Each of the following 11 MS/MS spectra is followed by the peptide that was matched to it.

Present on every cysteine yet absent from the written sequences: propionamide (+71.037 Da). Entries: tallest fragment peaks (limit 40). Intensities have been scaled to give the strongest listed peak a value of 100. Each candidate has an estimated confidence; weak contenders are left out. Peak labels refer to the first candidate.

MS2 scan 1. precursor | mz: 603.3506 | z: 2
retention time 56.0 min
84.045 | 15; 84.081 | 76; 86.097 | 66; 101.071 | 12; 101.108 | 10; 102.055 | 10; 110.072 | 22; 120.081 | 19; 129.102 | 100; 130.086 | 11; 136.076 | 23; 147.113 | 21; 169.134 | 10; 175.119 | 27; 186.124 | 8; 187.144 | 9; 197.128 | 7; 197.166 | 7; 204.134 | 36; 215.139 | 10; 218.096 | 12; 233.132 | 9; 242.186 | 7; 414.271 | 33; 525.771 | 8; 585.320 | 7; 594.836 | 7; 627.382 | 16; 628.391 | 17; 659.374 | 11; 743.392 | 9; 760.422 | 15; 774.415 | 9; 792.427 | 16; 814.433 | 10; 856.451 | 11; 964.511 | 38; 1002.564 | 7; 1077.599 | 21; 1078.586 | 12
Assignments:
147.113: y1 +K
204.134: y2 +G
414.271: y4 +PI
659.374: y7 +GST
760.422: y8 +T
964.511: y10 +GF
1077.599: y11 +L
242.186: b2 +KL
792.427: b8
1002.564: b10 +PI
129.102: y1-H2O
130.086: y1-NH3
186.124: y2-H2O
585.320: y6-NH3
743.392: y8-NH3
774.415: b8-H2O
101.108: a1
594.836: p-NH3^2
84.081: Imm-K-NH3
86.097: Imm-L/I
120.081: Imm-F
Peptide: KLGFTGSTPIGK
ID confidence: 0.99
Lower-ranked matches: none
Mass error: +4.2 ppm
Taxon: Homo sapiens

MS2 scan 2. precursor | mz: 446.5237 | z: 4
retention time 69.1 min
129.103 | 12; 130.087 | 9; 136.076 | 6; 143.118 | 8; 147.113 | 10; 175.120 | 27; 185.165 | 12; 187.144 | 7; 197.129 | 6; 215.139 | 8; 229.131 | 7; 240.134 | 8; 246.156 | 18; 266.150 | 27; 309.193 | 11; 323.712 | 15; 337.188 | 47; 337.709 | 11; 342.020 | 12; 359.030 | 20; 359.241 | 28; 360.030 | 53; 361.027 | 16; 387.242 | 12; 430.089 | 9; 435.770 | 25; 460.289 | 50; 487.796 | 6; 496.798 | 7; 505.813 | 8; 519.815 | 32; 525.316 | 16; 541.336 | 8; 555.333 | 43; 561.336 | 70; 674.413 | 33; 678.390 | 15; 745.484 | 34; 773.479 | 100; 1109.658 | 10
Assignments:
175.120: y1 +R
246.156: y2 +A
359.241: y3 +L
460.289: y4 +T
561.336: y5 +T
674.413: b6
337.709: b6^2
773.479: b7 +V
387.242: b7^2
435.770: b8^2 +P
519.815: b10^2 +PA
1109.658: b11 +A
555.333: b11^2
229.131: y2-NH3
496.798: y10-H2O^2
143.118: a2
745.484: a7
187.144: internal IT-CO
197.129: internal VP
215.139: internal IT
240.134: internal PAA
266.150: internal PPA
337.188: internal PPAA
Peptide: GLLRPHVPPAAITTLAR
ID confidence: 0.99
Lower-ranked matches: none
Mass error: +1.6 ppm
Taxon: Homo sapiens

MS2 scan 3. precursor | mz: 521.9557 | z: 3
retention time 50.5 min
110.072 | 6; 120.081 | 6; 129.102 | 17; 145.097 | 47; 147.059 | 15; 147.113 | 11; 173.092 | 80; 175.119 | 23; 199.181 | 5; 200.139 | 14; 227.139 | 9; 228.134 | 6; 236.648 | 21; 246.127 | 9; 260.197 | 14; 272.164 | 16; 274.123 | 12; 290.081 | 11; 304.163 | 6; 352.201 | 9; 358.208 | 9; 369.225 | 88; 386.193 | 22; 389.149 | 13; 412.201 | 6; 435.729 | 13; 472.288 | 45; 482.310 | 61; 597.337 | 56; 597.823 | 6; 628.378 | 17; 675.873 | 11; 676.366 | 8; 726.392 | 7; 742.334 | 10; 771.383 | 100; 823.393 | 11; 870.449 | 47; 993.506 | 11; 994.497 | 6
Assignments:
175.119: y1 +R
472.288: y4 +PIS
236.648: y4^2
628.378: y6 +GV
823.393: b7
412.201: b7^2
993.506: b9 +IG
358.208: y3-NH3
228.134: y4-NH3^2
110.072: Imm-H
Peptide: KPHTTEEIGVPISR
ID confidence: 0.90
Lower-ranked matches: none
Mass error: +2.3 ppm
Taxon: Homo sapiens

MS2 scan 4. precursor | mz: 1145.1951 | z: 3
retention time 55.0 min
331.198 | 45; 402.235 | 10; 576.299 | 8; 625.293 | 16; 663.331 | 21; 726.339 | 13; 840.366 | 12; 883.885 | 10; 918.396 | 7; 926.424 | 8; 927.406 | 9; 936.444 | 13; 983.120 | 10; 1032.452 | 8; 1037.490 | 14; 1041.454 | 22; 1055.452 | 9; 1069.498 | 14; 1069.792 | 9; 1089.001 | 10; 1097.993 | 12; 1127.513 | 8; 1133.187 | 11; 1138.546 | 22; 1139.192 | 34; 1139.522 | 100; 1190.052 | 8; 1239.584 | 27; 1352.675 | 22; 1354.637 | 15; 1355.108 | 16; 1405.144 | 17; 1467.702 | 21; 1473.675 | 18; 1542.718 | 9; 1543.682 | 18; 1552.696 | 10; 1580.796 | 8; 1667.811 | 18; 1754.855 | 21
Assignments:
331.198: y3 +PSK
402.235: y4 +A
576.299: y6 +SS
663.331: y7 +S
936.444: y9 +CV
1037.490: y10 +T
1138.546: y11 +T
1239.584: y12 +T
1352.675: y13 +L
1467.702: y14 +D
1580.796: y15 +L
1667.811: y16 +S
1754.855: y17 +S
1089.001: y21^2
1139.522: y22^2 +T
1190.052: y23^2 +T
1354.637: y26^2 +AEE
1405.144: y27^2 +T
1473.675: y28^2 +H
1552.696: y30^2 +SA
625.293: b6
726.339: b7 +T
926.424: b9 +AE
1055.452: b10 +E
840.366: b16^2
883.885: b17^2 +S
927.406: b18^2 +S
1041.454: b20^2 +LD
1097.993: b21^2 +L
918.396: b18-H2O^2
1032.452: b20-H2O^2
1543.682: b30-NH3^2
1139.192: p-H2O^3
Peptide: EVTSAHTAEETTGNNHSSLDLTTTCVSSSAPSK
ID confidence: 0.99
Lower-ranked matches: none
Mass error: +1.4 ppm
Taxon: Homo sapiens

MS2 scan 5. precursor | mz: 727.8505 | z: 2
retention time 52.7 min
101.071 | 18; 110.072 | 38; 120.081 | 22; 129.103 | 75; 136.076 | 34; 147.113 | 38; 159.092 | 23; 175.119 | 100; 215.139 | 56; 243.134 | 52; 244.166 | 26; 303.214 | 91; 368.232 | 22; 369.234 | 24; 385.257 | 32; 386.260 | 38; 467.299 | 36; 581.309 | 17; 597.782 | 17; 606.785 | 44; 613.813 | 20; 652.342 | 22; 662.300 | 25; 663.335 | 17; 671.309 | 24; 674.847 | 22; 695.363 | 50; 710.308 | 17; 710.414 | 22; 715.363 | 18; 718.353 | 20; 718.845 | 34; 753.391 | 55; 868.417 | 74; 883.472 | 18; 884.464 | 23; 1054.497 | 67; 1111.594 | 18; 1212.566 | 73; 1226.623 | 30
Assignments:
175.119: y1 +R
303.214: y2 +K
581.309: y4 +YD
652.342: y5 +A
753.391: y6 +T
868.417: y7 +D
1054.497: y8 +W
1212.566: y10 +GT
606.785: y10^2
671.309: y11^2 +E
243.134: b2 +IE
597.782: y10-H2O^2
662.300: y11-H2O^2
215.139: a2
718.845: p-H2O^2
136.076: Imm-Y
159.092: Imm-W
Peptide: IEGTWDTAYDKR
ID confidence: 0.99
Lower-ranked matches: none
Mass error: +1.8 ppm
Taxon: Homo sapiens

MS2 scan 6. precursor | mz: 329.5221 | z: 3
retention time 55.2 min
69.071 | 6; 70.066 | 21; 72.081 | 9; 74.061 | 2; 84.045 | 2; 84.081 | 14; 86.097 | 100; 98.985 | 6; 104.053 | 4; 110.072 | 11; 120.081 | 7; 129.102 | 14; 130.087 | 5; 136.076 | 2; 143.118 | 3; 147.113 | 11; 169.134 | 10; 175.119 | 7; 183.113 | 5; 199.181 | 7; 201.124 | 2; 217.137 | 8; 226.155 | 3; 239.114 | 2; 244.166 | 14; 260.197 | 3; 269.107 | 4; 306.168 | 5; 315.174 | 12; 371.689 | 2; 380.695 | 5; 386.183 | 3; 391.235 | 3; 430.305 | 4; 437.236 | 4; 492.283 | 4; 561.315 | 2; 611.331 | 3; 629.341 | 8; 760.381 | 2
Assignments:
147.113: y1 +K
74.061: y1^2
244.166: y2 +P
391.235: y3 +F
492.283: y4 +T
629.341: y5 +H
315.174: y5^2
760.381: y6 +M
380.695: y6^2
437.236: y7^2 +L
129.102: y1-H2O
130.087: y1-NH3
226.155: y2-H2O
611.331: y5-H2O
306.168: y5-H2O^2
371.689: y6-H2O^2
199.181: a2
239.114: internal HT
269.107: internal MH
386.183: internal HTF
70.066: Imm-P
84.081: Imm-K-NH3
86.097: Imm-L/I
104.053: Imm-M
110.072: Imm-H
120.081: Imm-F
Peptide: ILMHTFPK
ID confidence: 0.99
Lower-ranked matches: none
Mass error: +2.6 ppm
Taxon: Homo sapiens

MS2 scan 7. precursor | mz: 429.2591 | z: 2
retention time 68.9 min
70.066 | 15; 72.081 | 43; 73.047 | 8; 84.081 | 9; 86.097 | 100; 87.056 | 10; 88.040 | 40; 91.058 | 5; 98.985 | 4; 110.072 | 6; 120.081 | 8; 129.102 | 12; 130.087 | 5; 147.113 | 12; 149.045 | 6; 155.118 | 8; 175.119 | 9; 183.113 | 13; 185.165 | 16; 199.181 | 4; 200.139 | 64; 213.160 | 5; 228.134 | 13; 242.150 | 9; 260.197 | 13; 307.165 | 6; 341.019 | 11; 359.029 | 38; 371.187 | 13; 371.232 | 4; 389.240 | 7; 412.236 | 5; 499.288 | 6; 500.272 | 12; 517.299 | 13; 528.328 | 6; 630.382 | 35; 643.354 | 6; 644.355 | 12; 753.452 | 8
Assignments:
147.113: y1 +K
260.197: y2 +L
389.240: y3 +E
517.299: y4 +Q
630.382: y5 +L
228.134: b2 +NL
129.102: y1-H2O
130.087: y1-NH3
371.232: y3-H2O
499.288: y4-H2O
500.272: y4-NH3
87.056: a1
200.139: a2
242.150: internal LQ
84.081: Imm-K-NH3
86.097: Imm-L/I
Peptide: NLLQELK
ID confidence: 0.99
Lower-ranked matches: none
Mass error: +2.1 ppm
Taxon: Homo sapiens

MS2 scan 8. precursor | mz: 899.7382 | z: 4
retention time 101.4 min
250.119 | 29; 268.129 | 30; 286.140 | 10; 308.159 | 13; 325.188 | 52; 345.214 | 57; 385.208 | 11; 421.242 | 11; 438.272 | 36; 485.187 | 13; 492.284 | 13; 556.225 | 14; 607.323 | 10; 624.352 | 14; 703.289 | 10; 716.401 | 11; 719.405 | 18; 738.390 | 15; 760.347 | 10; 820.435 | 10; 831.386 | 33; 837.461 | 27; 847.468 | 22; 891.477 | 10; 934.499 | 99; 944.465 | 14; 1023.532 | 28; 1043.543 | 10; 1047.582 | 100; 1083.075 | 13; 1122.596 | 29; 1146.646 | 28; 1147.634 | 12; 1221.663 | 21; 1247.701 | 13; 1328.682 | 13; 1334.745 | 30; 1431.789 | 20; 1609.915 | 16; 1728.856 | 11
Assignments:
345.214: y3 +TPK
492.284: y4 +F
719.405: y6 +NL
847.468: y7 +Q
934.499: y8 +S
1047.582: y9 +L
1146.646: y10 +V
1247.701: y11 +T
1431.789: y13 +PS
716.401: y13^2
325.188: b3 +NPI
438.272: b4 +L
624.352: b5 +W
738.390: b6 +N
837.461: b7 +V
1023.532: b9 +AD
1122.596: b10 +V
1221.663: b11 +V
1334.745: b12 +I
1609.915: b14 +KF
1083.075: b19^2
308.159: b3-NH3
421.242: b4-NH3
607.323: b5-NH3
820.435: b7-NH3
891.477: b8-NH3
286.140: internal VAD
385.208: internal VADV
485.187: internal PEEE
556.225: internal PEEEA
Peptide: NPILWNVADVVIKFPEEEAPSTVLSQNLFTPK
ID confidence: 0.99
Lower-ranked matches: none
Mass error: +7.3 ppm
Taxon: Homo sapiens

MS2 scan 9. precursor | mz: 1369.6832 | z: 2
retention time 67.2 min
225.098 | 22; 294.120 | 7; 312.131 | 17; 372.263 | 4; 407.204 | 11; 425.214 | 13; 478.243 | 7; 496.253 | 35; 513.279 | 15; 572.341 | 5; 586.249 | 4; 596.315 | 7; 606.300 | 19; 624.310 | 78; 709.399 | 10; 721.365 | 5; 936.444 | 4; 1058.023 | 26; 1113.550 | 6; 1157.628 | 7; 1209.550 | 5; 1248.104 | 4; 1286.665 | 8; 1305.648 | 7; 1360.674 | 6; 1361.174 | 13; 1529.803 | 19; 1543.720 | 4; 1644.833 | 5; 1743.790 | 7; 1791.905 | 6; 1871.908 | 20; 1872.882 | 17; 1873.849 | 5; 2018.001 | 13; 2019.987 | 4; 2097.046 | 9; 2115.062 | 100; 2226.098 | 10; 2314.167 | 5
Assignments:
372.263: y3 +KPK
572.341: y5 +AE
709.399: y6 +H
1157.628: y10
1286.665: y11 +E
1529.803: y14 +SGV
1644.833: y15 +D
1791.905: y16 +F
2018.001: y18 +PE
2115.062: y19 +P
1058.023: y19^2
2314.167: y21 +AQ
225.098: b2 +SH
312.131: b3 +S
425.214: b4 +L
496.253: b5 +A
624.310: b6 +Q
721.365: b7 +P
1209.550: b11
1248.104: b23^2
2097.046: y19-H2O
2226.098: y20-NH3
1113.550: y20-NH3^2
294.120: b3-H2O
407.204: b4-H2O
478.243: b5-H2O
606.300: b6-H2O
596.315: a6
1360.674: p-H2O^2
1361.174: p-NH3^2
586.249: internal PPEFD
Peptide: SHSLAQPPEFDSGVETFSIHAEKPK
ID confidence: 0.99
Lower-ranked matches: none
Mass error: +6.2 ppm
Taxon: Homo sapiens

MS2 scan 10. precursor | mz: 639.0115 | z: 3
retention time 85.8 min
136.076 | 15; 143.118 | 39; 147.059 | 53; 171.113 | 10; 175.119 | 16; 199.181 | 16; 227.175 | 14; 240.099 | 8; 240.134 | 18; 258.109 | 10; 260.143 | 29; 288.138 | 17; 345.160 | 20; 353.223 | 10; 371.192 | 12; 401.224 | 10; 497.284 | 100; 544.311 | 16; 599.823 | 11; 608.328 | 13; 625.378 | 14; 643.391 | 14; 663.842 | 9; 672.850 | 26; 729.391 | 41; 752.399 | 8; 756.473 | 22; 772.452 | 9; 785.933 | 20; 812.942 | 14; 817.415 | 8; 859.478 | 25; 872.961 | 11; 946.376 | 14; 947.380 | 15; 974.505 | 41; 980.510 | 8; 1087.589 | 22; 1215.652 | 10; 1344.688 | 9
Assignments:
175.119: y1 +R
497.284: y4 +PPQ
625.378: y5 +K
772.452: y6 +F
859.478: y7 +S
974.505: y8 +D
1087.589: y9 +I
1215.652: y10 +Q
608.328: y10^2
1344.688: y11 +E
672.850: y11^2
729.391: y12^2 +L
785.933: y13^2 +L
872.961: y14^2 +C
171.113: b2 +GL
345.160: b3 +C
663.842: y11-H2O^2
143.118: a2
199.181: internal LL-CO
227.175: internal LL
240.099: internal EQ-H2O
258.109: internal EQ
260.143: internal LC-CO
288.138: internal LC
371.192: internal LEQ
401.224: internal LCL
Peptide: GLCLLEQIDSFKPPQR
ID confidence: 0.99
Lower-ranked matches: none
Mass error: +4.9 ppm
Taxon: Homo sapiens

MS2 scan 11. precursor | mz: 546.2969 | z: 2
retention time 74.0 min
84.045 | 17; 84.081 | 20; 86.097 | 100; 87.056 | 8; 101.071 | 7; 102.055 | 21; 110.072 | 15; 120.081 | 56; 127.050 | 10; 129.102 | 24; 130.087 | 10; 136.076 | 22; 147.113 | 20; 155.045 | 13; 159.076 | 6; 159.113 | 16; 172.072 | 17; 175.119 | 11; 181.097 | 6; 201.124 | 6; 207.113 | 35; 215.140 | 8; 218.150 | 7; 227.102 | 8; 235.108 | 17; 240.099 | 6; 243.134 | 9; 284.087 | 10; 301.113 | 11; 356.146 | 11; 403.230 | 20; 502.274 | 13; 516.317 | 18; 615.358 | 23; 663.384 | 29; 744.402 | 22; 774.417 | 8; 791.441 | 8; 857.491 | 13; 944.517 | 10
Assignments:
175.119: y1 +R
502.274: y4 +NVN
615.358: y5 +I
744.402: y6 +E
857.491: y7 +L
944.517: y8 +S
235.108: b2 +FS
207.113: a2
201.124: internal SL
215.140: internal LE-CO
243.134: internal LE
84.045: Imm-E-H2O
86.097: Imm-L/I
87.056: Imm-N
102.055: Imm-E
120.081: Imm-F
Peptide: FSLEINVNR
ID confidence: 0.99
Lower-ranked matches: none
Mass error: +2.0 ppm
Taxon: Homo sapiens

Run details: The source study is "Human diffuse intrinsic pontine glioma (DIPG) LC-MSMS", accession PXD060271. Species: Homo sapiens. Digestion: trypsin. Setup: Q Exactive HF, HCD.